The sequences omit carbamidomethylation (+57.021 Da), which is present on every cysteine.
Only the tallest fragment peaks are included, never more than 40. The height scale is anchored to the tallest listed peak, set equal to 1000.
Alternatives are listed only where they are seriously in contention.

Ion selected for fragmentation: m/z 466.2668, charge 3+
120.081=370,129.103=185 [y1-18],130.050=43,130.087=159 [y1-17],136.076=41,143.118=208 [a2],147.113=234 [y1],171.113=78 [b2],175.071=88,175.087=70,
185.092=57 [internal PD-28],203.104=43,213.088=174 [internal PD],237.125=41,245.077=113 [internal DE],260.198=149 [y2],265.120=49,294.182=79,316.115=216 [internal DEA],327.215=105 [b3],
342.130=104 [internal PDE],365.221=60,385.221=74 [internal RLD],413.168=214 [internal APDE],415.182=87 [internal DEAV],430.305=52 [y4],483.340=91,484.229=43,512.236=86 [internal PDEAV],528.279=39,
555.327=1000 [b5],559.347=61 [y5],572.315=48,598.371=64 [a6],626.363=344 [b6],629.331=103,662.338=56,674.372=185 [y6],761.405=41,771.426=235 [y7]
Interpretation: AVRLDAPDEAVIK
Reliability: very strong
Lower-ranked matches: n/a
Modified residues: none
Elemental formula: C61H105N17O20
Theoretical neutral mass: 1395.7722 Da
Precursor error: +4.6 ppm
Bond coverage: 9 of 12
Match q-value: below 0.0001
Source protein: CoA-transferase subunit beta (gctB, A0A0B7GUQ3)
Observed mass: 1395.779 Da

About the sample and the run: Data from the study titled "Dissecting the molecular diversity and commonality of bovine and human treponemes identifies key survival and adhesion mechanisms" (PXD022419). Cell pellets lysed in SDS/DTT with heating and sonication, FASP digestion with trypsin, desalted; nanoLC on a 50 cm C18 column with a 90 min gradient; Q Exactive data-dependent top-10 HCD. Recorded for this sample: material: cell pellet. Digestion of the proteins employed trypsin. Instrument used: Q Exactive.